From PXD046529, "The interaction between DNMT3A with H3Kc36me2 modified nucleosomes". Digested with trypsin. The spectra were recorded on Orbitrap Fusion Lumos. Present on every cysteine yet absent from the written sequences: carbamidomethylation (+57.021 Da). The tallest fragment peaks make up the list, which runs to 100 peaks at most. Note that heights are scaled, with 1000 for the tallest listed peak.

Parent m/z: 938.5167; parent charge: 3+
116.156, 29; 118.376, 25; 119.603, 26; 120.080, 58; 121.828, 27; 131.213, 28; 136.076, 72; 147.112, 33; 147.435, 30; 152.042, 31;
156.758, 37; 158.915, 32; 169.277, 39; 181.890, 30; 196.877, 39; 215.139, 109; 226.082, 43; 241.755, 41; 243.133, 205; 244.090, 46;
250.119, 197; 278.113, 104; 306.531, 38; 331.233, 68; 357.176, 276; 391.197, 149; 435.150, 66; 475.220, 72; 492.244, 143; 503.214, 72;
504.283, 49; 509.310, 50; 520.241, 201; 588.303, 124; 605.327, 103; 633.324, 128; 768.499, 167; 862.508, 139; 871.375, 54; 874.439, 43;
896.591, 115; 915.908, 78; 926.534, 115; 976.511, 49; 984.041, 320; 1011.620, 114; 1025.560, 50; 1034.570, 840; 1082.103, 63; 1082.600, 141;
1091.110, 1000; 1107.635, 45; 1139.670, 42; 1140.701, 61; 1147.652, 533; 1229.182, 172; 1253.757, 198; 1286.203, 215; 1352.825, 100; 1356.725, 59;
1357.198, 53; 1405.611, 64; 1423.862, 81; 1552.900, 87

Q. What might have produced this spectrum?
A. LENYLLTDEGLEAVNKDKPLGAVALK
ID confidence: 0.99

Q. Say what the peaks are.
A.
- 136.076: immonium Y
- 147.112: y1
- 215.139: a2
- 226.082: int. EN-H2O
- 243.133: b2
- 244.090: int. EN
- 250.119: int. NY-CO
- 278.113: int. NY
- 331.233: y3
- 357.176: b3
- 391.197: int. NYL
- 492.244: a4
- 503.214: b4-NH3
- 504.283: int. NYLL
- 509.310: int. PLGAVA
- 520.241: b4
- 605.327: a5
- 633.324: b5
- 768.499: y8
- 896.591: y9
- 926.534: y18++
- 984.041: y19++
- 1011.620: y10
- 1025.560: y20-H2O++
- 1034.570: y20++
- 1082.103: y21-H2O++
- 1082.600: y21-NH3++
- 1091.110: y21++
- 1147.652: y22++
- 1229.182: y23++
- 1253.757: y12
- 1286.203: y24++
- 1352.825: y13
- 1423.862: y14
- 1552.900: y15

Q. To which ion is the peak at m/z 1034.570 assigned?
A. m/z 1034.570 is labelled y20++, which refers to the last 20 residues (TDEGLEAVNKDKPLGAVALK), charge 2+.

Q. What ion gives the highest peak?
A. Identity of m/z 1091.110: y21++ - the last 21 residues (LTDEGLEAVNKDKPLGAVALK), charge 2+.

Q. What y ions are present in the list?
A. y1, y3, y8, y9, y10, y12, y13, y14, y15, y18, y19, y20, y21, y22, y23 and y24.

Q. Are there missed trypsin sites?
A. n = 1; after K16.